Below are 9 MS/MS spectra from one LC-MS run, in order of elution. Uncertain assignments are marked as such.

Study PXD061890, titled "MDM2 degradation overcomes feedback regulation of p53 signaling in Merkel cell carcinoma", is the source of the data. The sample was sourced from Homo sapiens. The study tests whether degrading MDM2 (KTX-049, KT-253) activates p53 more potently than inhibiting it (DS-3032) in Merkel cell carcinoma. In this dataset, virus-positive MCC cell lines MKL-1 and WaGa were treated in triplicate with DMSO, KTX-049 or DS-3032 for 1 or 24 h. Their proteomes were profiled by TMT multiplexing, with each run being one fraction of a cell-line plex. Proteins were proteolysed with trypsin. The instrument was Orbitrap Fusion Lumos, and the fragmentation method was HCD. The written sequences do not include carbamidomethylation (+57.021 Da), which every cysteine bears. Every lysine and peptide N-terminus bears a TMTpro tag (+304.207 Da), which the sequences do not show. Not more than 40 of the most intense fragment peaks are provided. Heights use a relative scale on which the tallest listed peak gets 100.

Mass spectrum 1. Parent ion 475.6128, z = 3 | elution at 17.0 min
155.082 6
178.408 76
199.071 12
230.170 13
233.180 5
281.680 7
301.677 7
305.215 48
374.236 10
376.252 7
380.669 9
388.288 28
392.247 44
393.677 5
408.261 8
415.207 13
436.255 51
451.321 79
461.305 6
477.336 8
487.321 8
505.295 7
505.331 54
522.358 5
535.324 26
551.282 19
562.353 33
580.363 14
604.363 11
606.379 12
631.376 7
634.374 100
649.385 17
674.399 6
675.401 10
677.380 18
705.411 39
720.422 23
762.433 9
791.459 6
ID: SLEAAS(-18.01)EK [85%]
Protein: Tropomyosin alpha-4 chain (TPM4, P67936); Species: Homo sapiens; Precursor neutral mass: 1423.817 Da
Annotation:
  451.321 y1
  580.363 y2
  649.385 y3
  720.422 y4
  791.459 y5
  392.247 b1
  505.331 b2
  634.374 b3
  705.411 b4
  562.353 y2-H2O
  281.680 y2-H2O(2+)
  631.376 y3-H2O
  487.321 b2-H2O
  477.336 a2
  606.379 a3
  199.071 int S(-18.01)E
  305.215 intact tag

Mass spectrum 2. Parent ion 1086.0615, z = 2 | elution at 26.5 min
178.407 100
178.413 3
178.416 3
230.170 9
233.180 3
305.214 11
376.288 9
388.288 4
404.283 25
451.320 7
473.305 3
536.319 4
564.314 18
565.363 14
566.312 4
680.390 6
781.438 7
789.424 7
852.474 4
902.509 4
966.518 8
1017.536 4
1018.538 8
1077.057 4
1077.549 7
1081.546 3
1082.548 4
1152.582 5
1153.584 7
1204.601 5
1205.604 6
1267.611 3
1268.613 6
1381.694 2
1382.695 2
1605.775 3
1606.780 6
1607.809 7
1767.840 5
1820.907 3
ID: VCPQIDADNATDNK picked at isotope +2 [99%]
Protein: Kinesin-like protein KIF21A (KIF21A, Q7Z4S6); Species: Homo sapiens; Precursor neutral mass: 2170.108 Da (M+2 peak)
Annotation:
  451.320 y1
  565.363 y2
  680.390 y3
  781.438 y4
  852.474 y5
  966.518 y6
  1081.546 y7
  1152.582 y8
  1267.611 y9
  404.283 b1
  564.314 b2
  789.424 b4
  902.509 b5
  1017.536 b6
  376.288 a1
  536.319 a2
  305.214 intact tag
  1018.538 b6 M+1
  1082.548 y7 M+1
  1153.584 y8 M+1
  1268.613 y9 M+1

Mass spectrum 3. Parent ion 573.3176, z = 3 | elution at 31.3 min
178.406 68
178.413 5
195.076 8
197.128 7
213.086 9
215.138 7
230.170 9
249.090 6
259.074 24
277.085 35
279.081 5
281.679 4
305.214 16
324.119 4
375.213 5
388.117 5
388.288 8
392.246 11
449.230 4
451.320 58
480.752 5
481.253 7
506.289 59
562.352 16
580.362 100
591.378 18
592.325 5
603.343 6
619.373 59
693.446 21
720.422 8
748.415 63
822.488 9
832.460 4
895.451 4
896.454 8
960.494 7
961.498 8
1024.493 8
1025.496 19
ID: SNLEM(+15.99)EIEK picked at isotope +1 [99%]
Protein: CD2-associated protein (CD2AP, Q9Y5K6); Species: Homo sapiens; Precursor neutral mass: 1716.931 Da (M+1 peak)
Annotation:
  451.320 y1
  580.362 y2
  693.446 y3
  822.488 y4
  392.246 b1
  506.289 b2
  619.373 b3
  748.415 b4
  895.451 b5
  1024.493 b6
  562.352 y2-H2O
  281.679 y2-H2O(2+)
  960.494 b6-CH4SO
  591.378 a3
  720.422 a4
  249.090 int EM(+15.99)-CO
  259.074 int EM(+15.99)-H2O
  277.085 int EM(+15.99)
  305.214 intact tag
  896.454 b5 M+1
  961.498 b6-CH4SO M+1
  1025.496 b6 M+1

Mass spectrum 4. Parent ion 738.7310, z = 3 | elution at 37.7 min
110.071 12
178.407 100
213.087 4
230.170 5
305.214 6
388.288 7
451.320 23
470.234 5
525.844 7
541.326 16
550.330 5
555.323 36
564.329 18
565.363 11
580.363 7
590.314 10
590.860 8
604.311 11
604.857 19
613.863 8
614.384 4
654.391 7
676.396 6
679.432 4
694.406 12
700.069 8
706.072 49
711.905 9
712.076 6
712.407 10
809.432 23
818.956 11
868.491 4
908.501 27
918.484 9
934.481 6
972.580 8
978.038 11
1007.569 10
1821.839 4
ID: RLS(+79.97)ESLHVVDENK [50%]; RLSES(+79.97)LHVVDENK [40%]
The doubt is over which residue is modified.
Protein: Biorientation of chromosomes in cell division protein 1-like 1 (BOD1L1, Q8NFC6); Species: Homo sapiens; Precursor neutral mass: 2213.171 Da
Annotation (best match):
  451.320 y1
  565.363 y2
  694.406 y3
  809.432 y4
  908.501 y5
  1007.569 y6
  604.311 b7(2+)
  676.396 y3-H2O
  470.234 b5-H2O(2+)
  972.580 b6-H3PO4
  555.323 b7-H3PO4(2+)
  604.857 b8-H3PO4(2+)
  654.391 b9-H3PO4(2+)
  711.905 b10-H3PO4(2+)
  706.072 p-H3PO4(3+)
  110.071 H immonium
  305.214 intact tag
  712.407 b10-H3PO4(2+) M+1

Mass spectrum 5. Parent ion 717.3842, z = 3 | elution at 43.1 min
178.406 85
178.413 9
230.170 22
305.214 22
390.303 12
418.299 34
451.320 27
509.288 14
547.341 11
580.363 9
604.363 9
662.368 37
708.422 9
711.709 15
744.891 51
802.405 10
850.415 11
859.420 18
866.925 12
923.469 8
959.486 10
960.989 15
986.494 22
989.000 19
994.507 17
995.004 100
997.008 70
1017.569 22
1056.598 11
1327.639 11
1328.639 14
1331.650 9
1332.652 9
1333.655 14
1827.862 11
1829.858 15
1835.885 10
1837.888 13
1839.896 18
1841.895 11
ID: no confident match
Precursor neutral mass: 2149.131 Da

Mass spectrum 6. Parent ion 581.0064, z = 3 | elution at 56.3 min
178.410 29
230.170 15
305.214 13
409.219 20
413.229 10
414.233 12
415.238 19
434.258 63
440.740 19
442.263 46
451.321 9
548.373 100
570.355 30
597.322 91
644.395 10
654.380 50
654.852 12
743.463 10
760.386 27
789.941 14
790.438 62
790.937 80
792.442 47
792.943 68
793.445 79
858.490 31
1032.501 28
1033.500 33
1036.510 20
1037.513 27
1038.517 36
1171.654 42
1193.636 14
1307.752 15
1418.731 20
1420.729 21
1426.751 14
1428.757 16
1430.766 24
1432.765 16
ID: unknown
Precursor neutral mass: 1739.997 Da

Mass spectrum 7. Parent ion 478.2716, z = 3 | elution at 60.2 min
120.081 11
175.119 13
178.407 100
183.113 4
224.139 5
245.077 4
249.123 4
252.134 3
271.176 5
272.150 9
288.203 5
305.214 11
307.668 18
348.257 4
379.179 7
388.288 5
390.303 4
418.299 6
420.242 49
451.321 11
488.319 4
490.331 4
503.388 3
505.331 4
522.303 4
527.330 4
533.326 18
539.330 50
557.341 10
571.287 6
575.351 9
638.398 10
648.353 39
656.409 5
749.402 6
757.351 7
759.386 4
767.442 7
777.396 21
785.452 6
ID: DIDEVS(-18.01)SLLR [75%]
Precursor neutral mass: 1431.793 Da
Annotation:
  175.119 y1
  288.203 y2
  488.319 y4
  557.341 y5
  656.409 y6
  785.452 y7
  420.242 b1
  533.326 b2
  648.353 b3
  777.396 b4
  271.176 y2-NH3
  539.330 y5-H2O
  638.398 y6-H2O
  767.442 y7-H2O
  759.386 b4-H2O
  505.331 a2
  749.402 a4
  245.077 int DE
  305.214 intact tag

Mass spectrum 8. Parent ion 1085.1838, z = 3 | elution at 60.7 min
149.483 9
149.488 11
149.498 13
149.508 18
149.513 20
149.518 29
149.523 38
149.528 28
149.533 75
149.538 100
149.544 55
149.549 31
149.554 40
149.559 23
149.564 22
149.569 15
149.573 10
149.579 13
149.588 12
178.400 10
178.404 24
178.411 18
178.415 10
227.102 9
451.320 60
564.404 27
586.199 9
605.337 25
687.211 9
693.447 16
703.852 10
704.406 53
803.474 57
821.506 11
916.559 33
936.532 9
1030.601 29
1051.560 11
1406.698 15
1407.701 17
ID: GGWVVINPDEDDDEPEEDDQEIK picked at isotope +2 [99%]
Protein: Nuclear exosome regulator NRDE2 (NRDE2, Q9H7Z3); Species: Homo sapiens; Precursor neutral mass: 3252.530 Da (M+2 peak)
Annotation:
  451.320 y1
  564.404 y2
  693.447 y3
  821.506 y4
  936.532 y5
  1051.560 y6
  1406.698 y9
  703.852 y9(2+)
  605.337 b3
  704.406 b4
  803.474 b5
  916.559 b6
  1030.601 b7
  586.199 int PEEDD
  687.211 int PDEDDD
  1407.701 y9 M+1

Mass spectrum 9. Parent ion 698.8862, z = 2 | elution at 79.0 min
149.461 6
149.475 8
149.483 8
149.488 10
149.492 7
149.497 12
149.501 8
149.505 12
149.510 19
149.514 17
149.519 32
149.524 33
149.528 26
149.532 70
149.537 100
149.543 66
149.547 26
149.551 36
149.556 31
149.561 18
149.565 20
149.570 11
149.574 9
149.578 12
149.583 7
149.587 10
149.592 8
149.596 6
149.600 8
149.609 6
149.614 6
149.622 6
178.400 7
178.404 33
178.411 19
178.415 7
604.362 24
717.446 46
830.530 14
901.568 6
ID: GLELIASENF [60%]
Precursor neutral mass: 1395.758 Da
Annotation:
  604.362 b3
  717.446 b4
  830.530 b5
  901.568 b6